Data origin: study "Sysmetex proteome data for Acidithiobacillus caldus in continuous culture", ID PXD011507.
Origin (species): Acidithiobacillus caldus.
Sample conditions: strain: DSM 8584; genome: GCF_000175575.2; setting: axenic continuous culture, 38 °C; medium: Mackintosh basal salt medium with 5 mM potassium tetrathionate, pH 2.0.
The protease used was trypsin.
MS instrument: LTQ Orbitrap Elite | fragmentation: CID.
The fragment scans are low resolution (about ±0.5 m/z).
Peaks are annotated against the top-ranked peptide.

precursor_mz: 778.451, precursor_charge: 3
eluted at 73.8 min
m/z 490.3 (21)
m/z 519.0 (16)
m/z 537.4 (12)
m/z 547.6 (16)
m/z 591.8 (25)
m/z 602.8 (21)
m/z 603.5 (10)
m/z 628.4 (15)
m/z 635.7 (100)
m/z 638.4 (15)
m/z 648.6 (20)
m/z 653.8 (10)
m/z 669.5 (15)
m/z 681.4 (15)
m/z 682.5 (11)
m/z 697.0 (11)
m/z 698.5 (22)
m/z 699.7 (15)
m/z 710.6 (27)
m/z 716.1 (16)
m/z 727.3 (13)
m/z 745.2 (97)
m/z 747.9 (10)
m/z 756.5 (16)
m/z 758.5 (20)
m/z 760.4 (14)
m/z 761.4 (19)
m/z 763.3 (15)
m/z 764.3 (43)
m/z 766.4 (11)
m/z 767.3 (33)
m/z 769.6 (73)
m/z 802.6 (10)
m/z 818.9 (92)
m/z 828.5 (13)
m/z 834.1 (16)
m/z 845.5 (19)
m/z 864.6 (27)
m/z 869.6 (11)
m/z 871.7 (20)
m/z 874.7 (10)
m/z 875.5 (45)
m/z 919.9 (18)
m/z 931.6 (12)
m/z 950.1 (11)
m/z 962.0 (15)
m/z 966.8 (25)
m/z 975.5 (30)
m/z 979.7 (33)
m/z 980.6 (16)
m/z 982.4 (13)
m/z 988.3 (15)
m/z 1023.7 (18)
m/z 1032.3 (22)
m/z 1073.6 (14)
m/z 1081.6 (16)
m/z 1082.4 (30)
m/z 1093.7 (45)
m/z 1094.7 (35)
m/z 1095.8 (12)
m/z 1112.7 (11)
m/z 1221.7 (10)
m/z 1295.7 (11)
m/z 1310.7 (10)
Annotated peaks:
y(6)+: 638.4
y(7)+: 769.6
y(9)+: 979.7
y(9)++: 490.3
y(10)++: 519.0
y(11)+: 1093.7
y(11)++: 547.6
y(12)+: 1221.7
y(15)++: 745.2
y(16)++: 818.9
y(17)++: 875.5
y(18)++: 931.6
y(20)++: 1032.3
y(21)++: 1081.6
b(6)+: 698.5
b(7)+: 845.5
b(10)+: 1112.7
y(8)-H2O+: 864.6
b(6)-NH3+: 681.4
y(9)+ isotope: 980.6
y(11)+ isotope: 1094.7
First choice: (carb)-KVNSLIFPGIQGGPLMHVIAAK - fairly high
Modifications: carbamylation on the N-terminus; Calculated mass: 2332.3089 Da; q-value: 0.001; Source protein: Serine hydroxymethyltransferase (glyA, A0A1E7YLE4); Residues: 249-270; Species: Acidithiobacillus caldus; Neutral mass: 2332.331 Da; Order taken from the database: N3-S4, P8-I10, P14-L15, H17-K22